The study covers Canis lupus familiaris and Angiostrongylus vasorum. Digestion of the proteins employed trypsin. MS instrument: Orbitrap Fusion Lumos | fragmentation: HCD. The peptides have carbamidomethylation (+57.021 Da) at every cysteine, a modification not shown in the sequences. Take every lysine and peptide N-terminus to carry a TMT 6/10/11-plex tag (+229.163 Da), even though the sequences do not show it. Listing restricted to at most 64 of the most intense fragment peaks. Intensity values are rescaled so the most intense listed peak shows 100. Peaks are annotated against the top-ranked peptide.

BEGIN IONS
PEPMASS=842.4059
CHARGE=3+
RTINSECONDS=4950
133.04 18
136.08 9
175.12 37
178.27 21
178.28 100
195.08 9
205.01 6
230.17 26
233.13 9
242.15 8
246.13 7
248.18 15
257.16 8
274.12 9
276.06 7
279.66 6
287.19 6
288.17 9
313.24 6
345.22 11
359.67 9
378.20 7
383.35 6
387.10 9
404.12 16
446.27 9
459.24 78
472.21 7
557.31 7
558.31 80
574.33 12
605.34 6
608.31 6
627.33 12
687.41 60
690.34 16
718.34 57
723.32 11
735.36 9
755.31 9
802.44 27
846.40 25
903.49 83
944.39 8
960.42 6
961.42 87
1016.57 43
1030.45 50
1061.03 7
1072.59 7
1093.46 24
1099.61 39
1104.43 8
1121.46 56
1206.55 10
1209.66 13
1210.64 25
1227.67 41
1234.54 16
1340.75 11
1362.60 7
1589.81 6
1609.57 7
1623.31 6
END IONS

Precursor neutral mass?
In daltons, 2524.196, from (m/z − 1.00728) × 3.

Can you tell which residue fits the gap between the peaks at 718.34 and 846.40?
Observed 128.06, residue mass 128.06, matched to glutamine (Q).

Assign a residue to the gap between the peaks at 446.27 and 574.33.
The observed gap, 128.06, agrees with the residue mass of glutamine (Q), 128.06.

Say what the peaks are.
175.12 is y1 | 345.22 is y3 | 446.27 is y4 | 574.33 is y5 | 687.41 is y6 | 802.44 is y7 | 903.49 is y8 | 1016.57 is y9 | 287.19 is b1 | 459.24 is b3 | 558.31 is b4 | 718.34 is b5 | 846.40 is b6 | 961.42 is b7 | 1121.46 is b8 | 1234.54 is b9 | 1362.60 is b10 | 257.16 is y2-17 | 557.31 is y5-17 | 1099.61 is y10-64 | 1227.67 is y11-64 | 1340.75 is y12-64 | 944.39 is b7-17 | 1104.43 is b8-17 | 690.34 is a5 | 1093.46 is a8 | 1206.55 is a9 | 242.15 is internal IQ | 246.13 is internal CI-28 | 274.12 is internal CI | 276.06 is internal DC | 404.12 is internal CQD | 133.04 is imm. C(cam) | 230.17 is intact tag

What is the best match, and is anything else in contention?
GGDVCQDCIQM(ox)ITDIQTAVR
P(correct): 99%

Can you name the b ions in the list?
b1, b3, b4, b5, b6, b7, b8, b9 and b10.

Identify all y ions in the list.
y1, y3, y4, y5, y6, y7, y8 and y9.

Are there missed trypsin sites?
Missed cleavages: none.